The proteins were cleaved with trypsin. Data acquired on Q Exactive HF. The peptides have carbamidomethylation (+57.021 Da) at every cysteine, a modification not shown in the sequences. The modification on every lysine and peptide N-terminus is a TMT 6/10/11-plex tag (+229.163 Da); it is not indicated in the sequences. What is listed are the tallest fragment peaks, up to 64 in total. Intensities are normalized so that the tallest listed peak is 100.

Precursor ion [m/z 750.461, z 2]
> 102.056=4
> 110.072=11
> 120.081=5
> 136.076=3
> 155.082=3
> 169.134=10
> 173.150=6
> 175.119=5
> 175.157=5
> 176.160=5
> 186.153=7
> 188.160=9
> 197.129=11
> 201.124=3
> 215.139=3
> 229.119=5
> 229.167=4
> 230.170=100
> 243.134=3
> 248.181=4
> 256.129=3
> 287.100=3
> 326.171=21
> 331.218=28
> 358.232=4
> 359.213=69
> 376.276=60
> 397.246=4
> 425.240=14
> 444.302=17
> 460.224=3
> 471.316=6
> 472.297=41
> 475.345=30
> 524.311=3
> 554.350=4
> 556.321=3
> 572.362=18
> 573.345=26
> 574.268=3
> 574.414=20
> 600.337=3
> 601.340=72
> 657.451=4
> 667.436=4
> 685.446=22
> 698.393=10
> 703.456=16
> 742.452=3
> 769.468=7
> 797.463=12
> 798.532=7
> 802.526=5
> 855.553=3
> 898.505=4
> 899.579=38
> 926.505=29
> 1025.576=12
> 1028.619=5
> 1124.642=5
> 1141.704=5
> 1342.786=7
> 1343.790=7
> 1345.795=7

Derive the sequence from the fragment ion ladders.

The precursor ion (m/z 750.461, charge 2+) has a neutral mass of 1498.907 Da.

y series, C-terminal residue first, counted from water plus a proton (19.018):
y1 376.276: +357.258 = K(+229.16)
y2 475.345: +99.069 = V
y3 574.414: +99.069 = V
y4 703.456: +129.042 = E
y5 802.526: +99.070 = V
y6 899.579: +97.053 = P
y7 1028.619: +129.040 = E
y8 1141.704: +113.085 = L/I
Last y ion to whole peptide (MH+): 358.21 = E with the terminal +229.16

Stepping through the b ions from the N-terminus, beginning from a proton (1.007):
b1 359.213: +358.206 = E with the terminal +229.16
b2 472.297: +113.084 = L/I
b3 601.340: +129.043 = E
b4 698.393: +97.053 = P
b5 797.463: +99.070 = V
b6 926.505: +129.042 = E
b7 1025.576: +99.071 = V
b8 1124.642: +99.066 = V
End of the b ladder to MH+ - H2O: 357.26 = K(+229.16)

It matches ELEPVEVVK, which is 1498.901 Da by calculation. The masses do not tell L from I, so that choice is not read from the ladders.

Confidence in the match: 0.99
Annotation:
tag ion	230.170
b3+	601.340
b1+	359.213
y1+	376.276
b2+	472.297
y6+	899.579
y2+	475.345
b6+	926.505
a1+	331.218
a3+	573.345
y4-H2O+	685.446
internal EPV	326.171
y3+	574.414
a2+	444.302
y4+	703.456
internal PVEV	425.240
b5+	797.463
b7+	1025.576
internal PV	197.129
internal PV-CO	169.134
b4+	698.393
a5+	769.468
y7+	1028.619
y8+	1141.704
internal VE	229.119
y5+	802.526
b8+	1124.642
imm. E	102.056
a6+	898.505
internal PVEVV	524.311
internal LE-CO	215.139
internal LE	243.134
internal VE-CO	201.124